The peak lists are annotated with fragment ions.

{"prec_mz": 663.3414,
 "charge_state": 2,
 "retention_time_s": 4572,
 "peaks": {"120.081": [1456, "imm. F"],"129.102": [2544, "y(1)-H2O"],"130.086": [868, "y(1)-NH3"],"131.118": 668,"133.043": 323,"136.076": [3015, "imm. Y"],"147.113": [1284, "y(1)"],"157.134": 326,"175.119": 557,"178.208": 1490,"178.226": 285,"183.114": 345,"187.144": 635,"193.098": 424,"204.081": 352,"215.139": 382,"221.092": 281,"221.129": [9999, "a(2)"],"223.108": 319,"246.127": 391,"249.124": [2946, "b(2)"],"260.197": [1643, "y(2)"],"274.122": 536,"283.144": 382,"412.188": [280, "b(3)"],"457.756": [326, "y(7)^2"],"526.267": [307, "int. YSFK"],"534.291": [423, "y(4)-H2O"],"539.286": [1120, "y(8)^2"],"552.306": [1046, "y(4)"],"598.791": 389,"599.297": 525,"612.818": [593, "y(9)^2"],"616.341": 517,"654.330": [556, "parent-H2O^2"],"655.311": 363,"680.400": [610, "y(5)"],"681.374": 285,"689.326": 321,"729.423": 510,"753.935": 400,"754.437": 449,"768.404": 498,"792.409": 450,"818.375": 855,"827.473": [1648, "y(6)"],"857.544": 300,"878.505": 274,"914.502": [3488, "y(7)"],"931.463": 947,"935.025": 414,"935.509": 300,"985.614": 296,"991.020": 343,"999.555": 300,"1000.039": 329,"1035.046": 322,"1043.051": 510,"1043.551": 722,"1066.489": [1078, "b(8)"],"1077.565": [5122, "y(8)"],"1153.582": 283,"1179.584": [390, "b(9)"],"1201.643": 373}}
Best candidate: TFYSFKYEIK
Estimated confidence: 99%
Other candidates: n/a
PTMs: none; Protein's organism: Macaca mulatta; Observed mass: 1324.668 Da; Termini: one end was not made by the enzyme

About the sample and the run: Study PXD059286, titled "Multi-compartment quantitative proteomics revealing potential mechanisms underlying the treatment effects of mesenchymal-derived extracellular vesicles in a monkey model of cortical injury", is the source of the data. Material from Macaca mulatta was analysed. Recorded for this sample: material: depleted plasma; health: cortical injury of primary motor cortex; time: 14 days after injury (before second infusion). Digest: trypsin. MS2 spectra: HCD, acquired on Orbitrap Fusion Lumos.